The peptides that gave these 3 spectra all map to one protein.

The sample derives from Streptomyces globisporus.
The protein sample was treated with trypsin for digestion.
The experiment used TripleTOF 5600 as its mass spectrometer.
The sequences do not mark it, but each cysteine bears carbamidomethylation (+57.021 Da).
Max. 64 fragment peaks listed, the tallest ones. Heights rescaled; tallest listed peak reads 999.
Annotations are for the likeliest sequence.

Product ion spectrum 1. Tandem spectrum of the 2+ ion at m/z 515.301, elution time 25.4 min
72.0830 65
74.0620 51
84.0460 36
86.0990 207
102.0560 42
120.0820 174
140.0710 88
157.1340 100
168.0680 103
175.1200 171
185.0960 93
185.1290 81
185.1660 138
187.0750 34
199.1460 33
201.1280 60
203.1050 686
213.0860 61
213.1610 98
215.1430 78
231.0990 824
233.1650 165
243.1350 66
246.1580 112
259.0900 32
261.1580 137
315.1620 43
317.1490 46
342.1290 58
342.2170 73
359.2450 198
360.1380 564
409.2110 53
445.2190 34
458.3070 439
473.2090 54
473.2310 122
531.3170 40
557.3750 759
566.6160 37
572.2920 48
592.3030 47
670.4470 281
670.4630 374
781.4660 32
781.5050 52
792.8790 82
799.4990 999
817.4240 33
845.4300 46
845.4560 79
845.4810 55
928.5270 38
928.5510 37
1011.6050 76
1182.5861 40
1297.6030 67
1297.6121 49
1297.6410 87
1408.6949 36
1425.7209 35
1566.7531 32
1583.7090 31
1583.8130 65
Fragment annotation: {"y1": 175.1200, "y2": 246.1580, "y3": 359.2450, "y4": 458.3070, "y5": 557.3750, "y6": 670.4630, "y7": 799.4990, "y8": 928.5510, "b2": 231.0990, "b3": 360.1380, "b4": 473.2310, "b5": 572.2920, "y3-NH3": 342.2170, "y7-H2O": 781.5050, "b2-H2O": 213.0860, "b3-H2O": 342.1290, "a2": 203.1050, "internal LA-CO": 157.1340, "internal LA": 185.1290, "internal IV-CO": 185.1660, "internal VV": 199.1460, "internal IV": 213.1610, "internal EI": 243.1350, "imm(V)": 72.0830, "imm(E-H2O)": 84.0460, "imm(L/I)": 86.0990, "imm(E)": 102.0560}
Putative IDs: {"TEEIVVLAR": "high"}

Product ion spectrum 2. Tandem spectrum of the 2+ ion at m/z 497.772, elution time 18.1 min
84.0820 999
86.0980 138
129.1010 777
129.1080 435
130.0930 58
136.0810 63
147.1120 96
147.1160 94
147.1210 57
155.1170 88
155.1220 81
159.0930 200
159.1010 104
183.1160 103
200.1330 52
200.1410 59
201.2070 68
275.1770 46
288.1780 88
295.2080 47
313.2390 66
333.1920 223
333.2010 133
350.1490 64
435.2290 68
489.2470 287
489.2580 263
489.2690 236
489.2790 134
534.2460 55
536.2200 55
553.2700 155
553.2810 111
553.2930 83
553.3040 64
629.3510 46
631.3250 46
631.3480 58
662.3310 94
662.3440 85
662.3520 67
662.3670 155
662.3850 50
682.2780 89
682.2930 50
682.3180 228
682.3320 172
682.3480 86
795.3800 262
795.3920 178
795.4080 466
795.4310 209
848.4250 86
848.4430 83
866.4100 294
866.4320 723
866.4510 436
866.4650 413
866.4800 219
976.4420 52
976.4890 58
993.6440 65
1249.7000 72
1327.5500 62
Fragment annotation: {"y1": 147.1120, "y2": 333.1920, "y4": 553.2810, "y5": 682.3180, "y6": 795.4080, "y7": 866.4320, "b2": 200.1410, "b6": 662.3520, "b7": 848.4250, "y1-H2O": 129.1010, "b2-NH3": 183.1160, "b3-H2O": 295.2080, "p-NH3^2": 489.2580, "imm(K-NH3)": 84.0820, "imm(L/I)": 86.0980, "imm(W)": 159.0930}
Putative IDs: {"KAIEGYWK": "high"}

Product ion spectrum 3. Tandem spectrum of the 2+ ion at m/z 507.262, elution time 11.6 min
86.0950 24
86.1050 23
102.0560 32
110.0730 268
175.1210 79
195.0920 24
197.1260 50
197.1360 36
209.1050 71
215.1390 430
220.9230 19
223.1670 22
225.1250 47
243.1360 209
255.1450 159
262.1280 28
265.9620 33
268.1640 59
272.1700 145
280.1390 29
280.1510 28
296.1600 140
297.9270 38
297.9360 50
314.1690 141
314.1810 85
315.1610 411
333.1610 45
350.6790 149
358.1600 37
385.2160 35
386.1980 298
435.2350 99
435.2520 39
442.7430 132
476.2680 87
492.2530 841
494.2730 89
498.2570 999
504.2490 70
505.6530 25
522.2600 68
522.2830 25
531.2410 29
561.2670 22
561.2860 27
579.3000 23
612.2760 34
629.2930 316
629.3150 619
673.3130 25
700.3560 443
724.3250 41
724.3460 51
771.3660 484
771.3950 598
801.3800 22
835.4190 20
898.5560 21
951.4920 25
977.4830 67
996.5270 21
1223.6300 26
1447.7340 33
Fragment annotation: {"y1": 175.1210, "y2": 272.1700, "y3": 435.2350, "y4": 492.2530, "y5": 629.3150, "y5^2": 315.1610, "y6": 700.3560, "y6^2": 350.6790, "y7": 771.3950, "y7^2": 386.1980, "y8^2": 442.7430, "b2": 243.1360, "b3": 314.1690, "b5": 522.2600, "b6": 579.3000, "y2-NH3": 255.1450, "b2-H2O": 225.1250, "b3-H2O": 296.1600, "b5-H2O": 504.2490, "b6-H2O": 561.2860, "b7-H2O": 724.3460, "a1": 102.0560, "a2": 215.1390, "a5": 494.2730, "p-H2O^2": 498.2570, "internal AH": 209.1050, "internal AAH": 280.1390, "imm(L/I)": 86.0950, "imm(H)": 110.0730}
Putative IDs: {"ELAAHGYPR": "high"}

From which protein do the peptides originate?
5-methyltetrahydropteroyltriglutamate--homocysteine methyltransferase (metE, A0ABN8VG45).

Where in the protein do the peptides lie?
KAIEGYWK (28-35), TEEIVVLAR (365-373), ELAAHGYPR (691-699).

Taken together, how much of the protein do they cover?
Of 774 residues, they cover 26 (3%).